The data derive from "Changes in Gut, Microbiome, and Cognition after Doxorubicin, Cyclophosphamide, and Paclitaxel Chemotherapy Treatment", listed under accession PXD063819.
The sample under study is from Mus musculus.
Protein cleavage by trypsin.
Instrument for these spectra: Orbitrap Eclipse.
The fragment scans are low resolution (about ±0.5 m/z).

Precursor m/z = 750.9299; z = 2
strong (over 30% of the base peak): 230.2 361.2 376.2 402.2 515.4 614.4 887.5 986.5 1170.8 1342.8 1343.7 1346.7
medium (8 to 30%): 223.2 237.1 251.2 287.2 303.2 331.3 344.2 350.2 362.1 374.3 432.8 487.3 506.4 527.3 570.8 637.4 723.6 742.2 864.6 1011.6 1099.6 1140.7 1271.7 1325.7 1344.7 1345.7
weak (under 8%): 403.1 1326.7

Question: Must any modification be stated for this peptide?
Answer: Yes, list a TMT 6/10/11-plex tag on the N-terminus.

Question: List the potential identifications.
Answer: [TMT6plex]-TAIVHLFEWR (99%)

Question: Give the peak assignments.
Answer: {"361.2": "y2", "637.4": "y4", "887.5": "y6", "986.5": "y7", "1099.6": "y8", "1170.8": "y9", "331.3": "b1", "402.2": "b2", "515.4": "b3", "614.4": "b4", "864.6": "b6", "432.8": "b6²⁺", "1011.6": "b7", "506.4": "b7²⁺", "1140.7": "b8", "570.8": "b8²⁺", "344.2": "y2-NH3", "303.2": "a1", "374.3": "a2", "487.3": "a3", "742.2": "prec-H2O²⁺", "362.1": "y2+i", "403.1": "b2+i"}